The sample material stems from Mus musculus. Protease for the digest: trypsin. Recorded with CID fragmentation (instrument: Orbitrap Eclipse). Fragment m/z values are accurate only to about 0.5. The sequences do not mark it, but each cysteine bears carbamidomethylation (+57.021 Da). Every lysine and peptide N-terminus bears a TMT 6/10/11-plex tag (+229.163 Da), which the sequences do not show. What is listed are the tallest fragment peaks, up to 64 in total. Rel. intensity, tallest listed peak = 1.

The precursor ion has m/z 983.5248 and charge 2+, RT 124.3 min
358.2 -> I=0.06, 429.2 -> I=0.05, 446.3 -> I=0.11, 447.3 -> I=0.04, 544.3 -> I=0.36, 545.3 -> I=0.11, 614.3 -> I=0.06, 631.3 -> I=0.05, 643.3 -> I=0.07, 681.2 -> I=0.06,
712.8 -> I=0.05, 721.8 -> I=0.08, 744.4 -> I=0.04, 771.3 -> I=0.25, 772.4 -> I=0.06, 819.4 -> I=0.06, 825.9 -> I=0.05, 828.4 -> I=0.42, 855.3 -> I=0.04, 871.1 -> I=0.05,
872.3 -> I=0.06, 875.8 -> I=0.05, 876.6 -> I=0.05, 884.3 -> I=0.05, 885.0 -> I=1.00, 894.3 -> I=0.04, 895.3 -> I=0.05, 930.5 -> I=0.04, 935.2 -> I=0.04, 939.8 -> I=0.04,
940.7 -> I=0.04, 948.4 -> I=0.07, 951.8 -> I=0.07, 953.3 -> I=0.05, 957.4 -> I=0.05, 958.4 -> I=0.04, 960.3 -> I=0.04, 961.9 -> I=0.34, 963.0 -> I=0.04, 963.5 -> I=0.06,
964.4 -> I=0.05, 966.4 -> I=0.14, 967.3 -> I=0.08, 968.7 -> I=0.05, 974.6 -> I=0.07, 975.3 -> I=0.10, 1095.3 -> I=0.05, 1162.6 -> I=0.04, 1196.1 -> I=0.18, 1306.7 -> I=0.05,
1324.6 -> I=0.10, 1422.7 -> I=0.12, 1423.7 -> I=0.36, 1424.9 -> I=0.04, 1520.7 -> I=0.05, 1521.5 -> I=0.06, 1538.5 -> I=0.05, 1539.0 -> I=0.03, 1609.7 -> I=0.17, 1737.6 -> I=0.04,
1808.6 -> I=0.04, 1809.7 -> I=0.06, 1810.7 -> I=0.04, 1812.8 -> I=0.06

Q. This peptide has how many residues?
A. Peptide length = 16 residues.

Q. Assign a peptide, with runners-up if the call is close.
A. QADVQTLSTAFEAVTR
Est. probability: 99%

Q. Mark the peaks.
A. y4 = 446.3, y4 isotope = 447.3, b3 = 544.3, b3 isotope = 545.3, b4 = 643.3, b5 = 771.3, b5 isotope = 772.4, b6-NH3 = 855.3, b6 = 872.3, a7 = 957.4, y9-H2O = 963.5, precursor-H2O 2+ = 974.6, precursor-NH3 2+ = 975.3, y12-NH3 = 1306.7, y13 = 1422.7

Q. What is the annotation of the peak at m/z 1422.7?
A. The ion observed at m/z 1422.7 is y13. It represents the last 13 residues (VQTLSTAFEAVTR), charge 1+.

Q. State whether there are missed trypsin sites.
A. Missed cleavages: none.

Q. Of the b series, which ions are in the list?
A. b3, b4, b5 and b6.

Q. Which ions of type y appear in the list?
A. y4 and y13.